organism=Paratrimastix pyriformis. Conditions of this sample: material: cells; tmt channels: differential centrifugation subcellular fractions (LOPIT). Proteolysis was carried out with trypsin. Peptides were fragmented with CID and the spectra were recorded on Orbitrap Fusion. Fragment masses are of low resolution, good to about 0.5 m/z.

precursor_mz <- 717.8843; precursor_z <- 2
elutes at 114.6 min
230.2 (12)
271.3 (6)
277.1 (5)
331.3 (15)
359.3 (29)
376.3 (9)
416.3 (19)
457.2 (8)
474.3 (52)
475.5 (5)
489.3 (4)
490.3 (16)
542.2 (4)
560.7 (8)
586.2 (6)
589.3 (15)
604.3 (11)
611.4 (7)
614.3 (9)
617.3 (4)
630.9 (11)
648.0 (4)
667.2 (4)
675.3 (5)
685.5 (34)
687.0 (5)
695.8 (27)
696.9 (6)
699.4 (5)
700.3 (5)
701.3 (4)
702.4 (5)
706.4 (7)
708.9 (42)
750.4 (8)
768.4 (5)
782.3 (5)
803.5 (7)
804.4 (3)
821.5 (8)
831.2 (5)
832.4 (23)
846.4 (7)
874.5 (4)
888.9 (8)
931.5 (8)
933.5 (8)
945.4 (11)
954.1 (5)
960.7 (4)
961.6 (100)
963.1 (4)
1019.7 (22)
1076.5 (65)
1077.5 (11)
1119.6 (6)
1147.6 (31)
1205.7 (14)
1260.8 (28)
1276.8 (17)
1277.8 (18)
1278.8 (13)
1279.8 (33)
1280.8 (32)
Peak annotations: y2-NH3 at 271.3, a1 at 331.3, b1 at 359.3, b2 at 416.3, y3-NH3 at 457.2, y3 at 474.3, y3 isotope at 475.5, b4 at 614.3, b5 at 685.5, parent-H2O++ at 708.9, y5 at 750.4, y6-H2O at 803.5, y6 at 821.5, b6 at 832.4, b7 at 961.6, y8 at 1019.7, y9 at 1076.5, y9 isotope at 1077.5, a8 at 1119.6, b8 at 1147.6, b9 at 1260.8
Call: [+229.1629]-EGPTAFEWLR (confidence 99%)
Modifications: a TMT 6/10/11-plex tag on the N-terminus; Monoisotopic mass: 1433.7506 Da; Mass error: +2.4 ppm; Share of listed intensity explained: 57%; Backbone bonds with an ion: 8 of 9; Organism: Paratrimastix pyriformis; Precursor neutral mass: 1433.754 Da